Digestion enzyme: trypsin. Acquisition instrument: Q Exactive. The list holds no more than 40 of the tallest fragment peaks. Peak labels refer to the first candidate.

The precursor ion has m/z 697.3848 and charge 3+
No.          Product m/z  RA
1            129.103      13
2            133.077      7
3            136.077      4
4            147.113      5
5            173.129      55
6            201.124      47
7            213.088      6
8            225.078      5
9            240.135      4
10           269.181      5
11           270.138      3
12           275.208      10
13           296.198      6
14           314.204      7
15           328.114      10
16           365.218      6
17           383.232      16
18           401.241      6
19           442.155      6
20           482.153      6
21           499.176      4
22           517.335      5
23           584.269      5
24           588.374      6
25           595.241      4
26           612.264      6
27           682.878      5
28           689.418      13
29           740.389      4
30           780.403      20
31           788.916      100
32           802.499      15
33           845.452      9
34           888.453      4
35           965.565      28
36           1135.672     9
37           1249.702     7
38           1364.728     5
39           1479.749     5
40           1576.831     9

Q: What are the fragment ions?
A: y1 (147.11), y2 (275.21), y4 (517.34), y5 (588.37), y6 (689.42), y7 (802.50), y8 (965.57), y10 (1135.67), y11 (1249.70), y12 (1364.73), y12(2+) (682.88), y13 (1479.75), y13(2+) (740.39), y14 (1576.83), y14(2+) (788.92), y15(2+) (845.45), b2 (201.12), b3 (314.20), b4 (401.24), y1-H2O (129.10), y14-NH3(2+) (780.40), b3-H2O (296.20), b4-H2O (383.23), a2 (173.13), PD internal (213.09), PDD internal (328.11), PDDN internal (442.16), PDDNG internal (499.18), PDDNGL internal (612.26), imm Y (136.08)

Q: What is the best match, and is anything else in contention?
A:
1. SLISLPDDNGLYLTALEKK (confidence 99%)

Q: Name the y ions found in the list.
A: y1, y2, y4, y5, y6, y7, y8, y10, y11, y12, y13, y14 and y15.

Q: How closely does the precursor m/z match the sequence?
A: That is an error of +0.9 ppm, since the calculated m/z is 697.3842.

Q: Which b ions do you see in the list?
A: b2, b3 and b4.